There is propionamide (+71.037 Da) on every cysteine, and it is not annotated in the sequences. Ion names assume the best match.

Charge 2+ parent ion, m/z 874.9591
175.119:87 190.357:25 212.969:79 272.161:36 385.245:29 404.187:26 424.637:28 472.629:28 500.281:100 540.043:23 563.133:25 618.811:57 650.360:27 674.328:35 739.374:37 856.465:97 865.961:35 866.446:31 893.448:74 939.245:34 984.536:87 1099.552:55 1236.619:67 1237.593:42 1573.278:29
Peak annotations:
175.119	y1
272.161	b3
385.245	b4
500.281	y4
618.811	y10++
650.360	b6
674.328	y11-NH3++
739.374	y12++
856.465	y7
865.961	precursor-H2O++
866.446	precursor-NH3++
893.448	b8
984.536	y8
1099.552	y9
1236.619	y10
Sequence: LSAIQHDQPMKPLDR (prob. 99%)
PTMs: none
Chemical formula: C75H125N23O23S
Monoisotopic mass: 1747.9039 Da
Precursor mass error: -0.2 ppm
Matched intensity: 72%
Measured neutral mass: 1747.904 Da
Order taken from the database: L1-A3, P9-K11, P12-D14

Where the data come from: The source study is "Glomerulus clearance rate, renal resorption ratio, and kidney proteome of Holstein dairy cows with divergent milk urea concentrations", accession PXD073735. Source species: Bos taurus. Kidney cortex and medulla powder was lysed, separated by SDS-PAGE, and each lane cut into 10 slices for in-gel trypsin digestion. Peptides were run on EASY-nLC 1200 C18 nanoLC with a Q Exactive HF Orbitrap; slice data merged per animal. Experimental condition: strain: German Holstein; material: kidney cortex and medulla; medium: total mixed ration, 15% crude protein. Cleaved with trypsin. MS instrument: Q Exactive HF.